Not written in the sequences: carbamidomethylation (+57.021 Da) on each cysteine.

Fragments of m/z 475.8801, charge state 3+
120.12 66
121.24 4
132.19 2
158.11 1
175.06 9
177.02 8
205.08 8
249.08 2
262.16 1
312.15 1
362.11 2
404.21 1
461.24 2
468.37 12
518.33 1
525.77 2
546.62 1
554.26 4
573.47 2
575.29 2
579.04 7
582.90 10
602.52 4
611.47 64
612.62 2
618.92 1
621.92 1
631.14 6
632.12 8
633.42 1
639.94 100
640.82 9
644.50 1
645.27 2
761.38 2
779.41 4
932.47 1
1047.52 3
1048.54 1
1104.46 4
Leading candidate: FGGGGDRFGGGGGGDR (0.99)
Modified residues: none; Chemical formula: C58H84N22O21; Calculated mass: 1424.6181 Da; Mass error: +0.2 ppm; Matched intensity: 82%; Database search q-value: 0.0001; Organism: Methylorubrum extorquens; Stretches of unproven order: G5-D6, G10-D15
Peak annotations: Imm-F at 120.12, y1 at 175.06, a2 at 177.02, b2 at 205.08, y10^2 at 468.37, y12^2 at 554.26, y7 at 575.29, y13^2 at 582.90, y14-18^2 at 602.52, y14^2 at 611.47, y8 at 632.12, y15^2 at 639.94, y9 at 779.41

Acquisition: Species: Methylorubrum extorquens PA1. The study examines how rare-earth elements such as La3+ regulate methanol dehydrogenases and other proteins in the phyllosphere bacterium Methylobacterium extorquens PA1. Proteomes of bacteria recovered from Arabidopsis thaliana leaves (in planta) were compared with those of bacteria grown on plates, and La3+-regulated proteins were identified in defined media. Sample conditions: strain: PA1; material: bacterial cells; setting: in planta (Arabidopsis thaliana phyllosphere). Proteins were cut into peptides with trypsin. These are HCD spectra acquired on Orbitrap Fusion. Fragment masses are of low resolution, good to about 0.5 m/z.